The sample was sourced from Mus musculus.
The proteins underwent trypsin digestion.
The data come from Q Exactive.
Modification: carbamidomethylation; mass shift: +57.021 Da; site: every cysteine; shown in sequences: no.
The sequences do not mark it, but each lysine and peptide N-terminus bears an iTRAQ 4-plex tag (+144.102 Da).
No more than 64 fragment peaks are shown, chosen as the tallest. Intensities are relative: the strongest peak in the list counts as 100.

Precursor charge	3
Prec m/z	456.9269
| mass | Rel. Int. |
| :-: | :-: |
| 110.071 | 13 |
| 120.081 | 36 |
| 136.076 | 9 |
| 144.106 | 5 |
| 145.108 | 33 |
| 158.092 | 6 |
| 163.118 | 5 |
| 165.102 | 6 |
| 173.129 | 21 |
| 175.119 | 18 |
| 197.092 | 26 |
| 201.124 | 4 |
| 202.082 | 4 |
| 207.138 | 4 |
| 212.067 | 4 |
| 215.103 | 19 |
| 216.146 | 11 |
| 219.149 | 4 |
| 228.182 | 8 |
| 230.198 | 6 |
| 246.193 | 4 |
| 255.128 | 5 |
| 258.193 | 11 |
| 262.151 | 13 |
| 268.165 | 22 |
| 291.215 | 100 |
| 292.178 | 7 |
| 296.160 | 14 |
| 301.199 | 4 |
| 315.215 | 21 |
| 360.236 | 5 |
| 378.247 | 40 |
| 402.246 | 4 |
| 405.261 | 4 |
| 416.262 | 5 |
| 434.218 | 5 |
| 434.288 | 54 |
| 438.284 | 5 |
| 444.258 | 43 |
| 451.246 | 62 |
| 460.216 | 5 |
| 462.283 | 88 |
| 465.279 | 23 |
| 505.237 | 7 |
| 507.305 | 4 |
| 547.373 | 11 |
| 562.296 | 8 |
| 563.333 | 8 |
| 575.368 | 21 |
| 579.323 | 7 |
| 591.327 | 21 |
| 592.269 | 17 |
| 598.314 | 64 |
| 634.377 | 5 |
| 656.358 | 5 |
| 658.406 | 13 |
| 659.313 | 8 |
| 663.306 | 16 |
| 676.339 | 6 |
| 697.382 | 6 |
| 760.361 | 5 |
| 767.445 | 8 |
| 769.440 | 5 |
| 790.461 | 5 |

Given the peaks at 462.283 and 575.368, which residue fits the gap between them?
The observed gap, 113.085, agrees with the residue mass of leucine or isoleucine (L/I), 113.084.

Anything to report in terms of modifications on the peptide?
No modifications to list.

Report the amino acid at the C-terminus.
Lysine (K).

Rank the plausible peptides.
1. LGFITNNSSK: 99%

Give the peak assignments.
120.081 [immonium F], 145.108 [intact tag], 202.082 [int. NS], 230.198 [a1], 258.193 [b1], 291.215 [y1], 315.215 [b2], 360.236 [y2-H2O], 378.247 [y2], 434.288 [a3], 462.283 [b3], 465.279 [y3], 547.373 [a4], 562.296 [y4-NH3], 575.368 [b4], 579.323 [y4], 658.406 [b5-H2O], 676.339 [y5-NH3], 790.461 [b6]

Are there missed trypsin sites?
No missed cleavages.

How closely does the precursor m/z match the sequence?
The calculated m/z comes out at 456.9290, for an error of -4.7 ppm.